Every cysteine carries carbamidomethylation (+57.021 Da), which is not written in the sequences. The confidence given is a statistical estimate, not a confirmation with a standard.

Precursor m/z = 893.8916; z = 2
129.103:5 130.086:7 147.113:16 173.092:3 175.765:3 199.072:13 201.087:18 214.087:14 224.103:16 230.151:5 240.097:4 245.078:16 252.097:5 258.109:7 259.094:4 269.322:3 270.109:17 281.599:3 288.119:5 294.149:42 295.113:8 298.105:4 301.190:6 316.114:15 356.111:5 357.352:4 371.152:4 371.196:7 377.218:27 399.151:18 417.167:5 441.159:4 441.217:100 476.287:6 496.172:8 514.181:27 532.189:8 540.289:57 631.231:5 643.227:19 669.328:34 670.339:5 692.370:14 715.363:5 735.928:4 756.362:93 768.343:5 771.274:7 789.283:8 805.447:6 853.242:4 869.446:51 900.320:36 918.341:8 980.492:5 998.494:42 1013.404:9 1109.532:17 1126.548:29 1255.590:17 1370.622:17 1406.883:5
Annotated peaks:
147.11,y1 +K
294.15,y2 +M(ox)
441.22,y3 +F
540.29,y4 +V
669.33,y5 +E
756.36,y6 +S
869.45,y7 +L
998.49,y8 +E
1126.55,y9 +Q
1255.59,y10 +E
1370.62,y11 +D
288.12,b3 +ESA
417.17,b4 +E
532.19,b5 +D
918.34,b8 +EQE
129.10,y1-H2O
130.09,y1-NH3
230.15,y2-CH4SO
377.22,y3-CH4SO
476.29,y4-CH4SO
805.45,y7-CH4SO
1109.53,y9-NH3
199.07,b2-H2O
270.11,b3-H2O
399.15,b4-H2O
514.18,b5-H2O
643.23,b6-H2O
771.27,b7-H2O
900.32,b8-H2O
1013.40,b9-H2O
173.09,int. AE-CO
201.09,int. AE
240.10,int. EQ-H2O
245.08,int. ED
258.11,int. EQ
295.11,int. FM(ox)
298.11,int. AED-H2O
316.11,int. AED
371.20,int. QEL
Putative peptide: ESAEDEQELSEVFM(ox)K
Probability correct: 0.99
Modified residues: oxidation on M14; Theoretical neutral mass: 1785.7615 Da; Bonds covered: 12 of 14; From protein: DNA-directed RNA polymerase II subunit RPB4 (POLR2D, O15514); Protein positions: 49-63; Taxon: Homo sapiens; Precursor neutral mass: 1785.769 Da

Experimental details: The sample comes from Homo sapiens. Fragment ions were generated by HCD.